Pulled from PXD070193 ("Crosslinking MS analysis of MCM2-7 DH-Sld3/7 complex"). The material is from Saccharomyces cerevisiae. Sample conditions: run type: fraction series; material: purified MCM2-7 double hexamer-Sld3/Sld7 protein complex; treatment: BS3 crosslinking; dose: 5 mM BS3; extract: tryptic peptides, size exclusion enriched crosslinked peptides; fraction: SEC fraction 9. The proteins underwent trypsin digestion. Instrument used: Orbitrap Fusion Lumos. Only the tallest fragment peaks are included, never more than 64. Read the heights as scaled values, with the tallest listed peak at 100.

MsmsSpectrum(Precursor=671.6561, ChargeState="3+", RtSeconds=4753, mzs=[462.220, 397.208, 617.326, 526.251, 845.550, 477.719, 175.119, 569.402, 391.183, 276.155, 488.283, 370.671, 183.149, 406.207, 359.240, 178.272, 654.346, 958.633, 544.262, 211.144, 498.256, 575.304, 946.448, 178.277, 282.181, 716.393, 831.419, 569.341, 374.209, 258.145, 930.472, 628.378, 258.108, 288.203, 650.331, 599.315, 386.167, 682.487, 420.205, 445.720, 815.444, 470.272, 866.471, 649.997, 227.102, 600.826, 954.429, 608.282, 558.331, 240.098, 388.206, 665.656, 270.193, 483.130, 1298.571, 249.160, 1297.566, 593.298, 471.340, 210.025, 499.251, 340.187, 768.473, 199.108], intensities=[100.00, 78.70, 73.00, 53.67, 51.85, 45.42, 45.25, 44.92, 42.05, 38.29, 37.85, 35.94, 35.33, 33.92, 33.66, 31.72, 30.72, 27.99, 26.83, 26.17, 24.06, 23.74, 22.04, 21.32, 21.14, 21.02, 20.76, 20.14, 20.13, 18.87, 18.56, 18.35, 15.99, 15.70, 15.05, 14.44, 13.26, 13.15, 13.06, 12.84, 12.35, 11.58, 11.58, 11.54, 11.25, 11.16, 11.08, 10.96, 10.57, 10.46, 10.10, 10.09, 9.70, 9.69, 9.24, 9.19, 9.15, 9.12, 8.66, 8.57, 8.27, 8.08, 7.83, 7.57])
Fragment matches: {"y1": 175.119, "b2": 270.193, "y2": 288.203, "y3": 359.240, "b6++": 370.671, "b7++": 420.205, "y4-H2O": 470.272, "b8++": 477.719, "y4": 488.283, "b5": 593.298, "y5-H2O": 599.315, "y5": 617.326, "p-H2O+++": 665.656, "y6": 716.393, "y7": 831.419, "y8": 946.448, "b8": 954.429, "b11": 1297.566, "b11 isotope": 1298.571}
Matches:
  LRLADM(ox)VDIDDVEEALR plus an aluminium ion in place of three protons (+23.958 Da), site not determined - probable